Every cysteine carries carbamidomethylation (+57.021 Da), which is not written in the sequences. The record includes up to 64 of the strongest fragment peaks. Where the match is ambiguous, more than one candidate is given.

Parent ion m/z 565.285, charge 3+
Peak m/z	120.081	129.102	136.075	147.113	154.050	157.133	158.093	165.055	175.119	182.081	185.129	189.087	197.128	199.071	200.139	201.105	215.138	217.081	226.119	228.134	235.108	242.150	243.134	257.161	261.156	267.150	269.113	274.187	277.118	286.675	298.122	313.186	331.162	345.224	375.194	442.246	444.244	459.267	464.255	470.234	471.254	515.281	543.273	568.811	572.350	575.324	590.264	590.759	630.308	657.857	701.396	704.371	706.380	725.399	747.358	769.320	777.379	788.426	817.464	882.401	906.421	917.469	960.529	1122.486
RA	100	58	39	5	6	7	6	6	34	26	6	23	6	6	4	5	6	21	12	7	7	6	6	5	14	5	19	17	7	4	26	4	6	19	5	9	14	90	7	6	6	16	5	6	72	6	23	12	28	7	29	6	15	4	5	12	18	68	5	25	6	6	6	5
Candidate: SDKIADFESEINAVR
ID confidence: 99%
Modifications: none | Elemental formula: C72H116N20O27 | Cleavages seen: 12 of 14 | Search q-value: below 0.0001 | Neutral mass: 1692.833 Da
Peak annotations:
* 120.081 = F immonium
* 157.133 = int. IA-CO
* 158.093 = y1-NH3
* 175.119 = y1
* 185.129 = int. IA
* 189.087 = int. ES-CO
* 199.071 = int. ES-H2O
* 200.139 = int. IN-CO
* 215.138 = int. EI-CO
* 217.081 = int. ES
* 228.134 = int. IN
* 243.134 = int. EI
* 257.161 = y2-NH3
* 274.187 = y2
* 277.118 = int. FE
* 286.675 = y5 2+
* 331.162 = b3
* 345.224 = y3
* 442.246 = y4-NH3
* 444.244 = b4
* 459.267 = y4
* 515.281 = b5
* 572.350 = y5
* 630.308 = b6
* 701.396 = y6
* 777.379 = b7
* 788.426 = y7
* 906.421 = b8
* 917.469 = y8
* 1122.486 = b10

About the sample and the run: In terms of species, the sample is from Nematostella vectensis. Enzyme used for proteolysis: trypsin. These are HCD spectra acquired on Q Exactive.